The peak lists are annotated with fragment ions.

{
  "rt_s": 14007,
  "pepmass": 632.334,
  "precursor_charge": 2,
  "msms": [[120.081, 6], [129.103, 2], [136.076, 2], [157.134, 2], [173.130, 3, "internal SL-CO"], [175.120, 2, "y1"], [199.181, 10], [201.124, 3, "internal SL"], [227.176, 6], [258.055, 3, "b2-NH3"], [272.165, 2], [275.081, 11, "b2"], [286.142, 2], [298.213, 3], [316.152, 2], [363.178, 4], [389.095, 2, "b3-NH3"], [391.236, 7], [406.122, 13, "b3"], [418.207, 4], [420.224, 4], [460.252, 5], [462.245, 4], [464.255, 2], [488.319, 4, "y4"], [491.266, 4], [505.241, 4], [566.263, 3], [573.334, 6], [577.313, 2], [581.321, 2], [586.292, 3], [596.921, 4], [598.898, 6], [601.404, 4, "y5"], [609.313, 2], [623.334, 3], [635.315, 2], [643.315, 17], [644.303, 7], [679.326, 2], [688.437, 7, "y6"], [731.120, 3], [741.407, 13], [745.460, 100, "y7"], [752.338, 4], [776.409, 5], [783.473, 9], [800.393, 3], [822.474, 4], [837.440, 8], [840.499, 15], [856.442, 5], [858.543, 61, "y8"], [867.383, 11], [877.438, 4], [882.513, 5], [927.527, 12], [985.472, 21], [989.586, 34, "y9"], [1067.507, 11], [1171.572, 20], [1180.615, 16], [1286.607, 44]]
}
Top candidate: C[+57.0215]NMLGSLLSIR
Conf.: confident, 99%
Theoretical neutral mass: 1262.6475 Da | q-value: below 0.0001 | Protein match: DNA replication licensing factor MCM6 (BN1205_069990, A0A125YGJ7) | Protein's organism: Toxoplasma gondii | Observed mass: 1262.653 Da
Another precursor seems to contribute: LIALSIDSVEDHLAWSK (3+), giving b2 at 227.176; b3 at 298.213; y3 at 420.224; y4 at 491.266; y6 at 741.407; y8 at 985.472; y10 at 1171.572; y11 at 1286.607

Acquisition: Species listed for the study: Homo sapiens and Toxoplasma gondii RH. Sample details: strain: RH AP2XII-1 mAID / AP2XI-2 mAID; material: infected human foreskin fibroblast cells; genotype: AP2XII-1 and AP2XI-2 conditional double knockdown (auxin-inducible degron); treatment: indole-3-acetic acid (AP2 depletion); time: 48 h; medium: DMEM with 10% fetal bovine serum. Enzymatic digestion was performed using trypsin. Analysis was carried out on Q Exactive HF.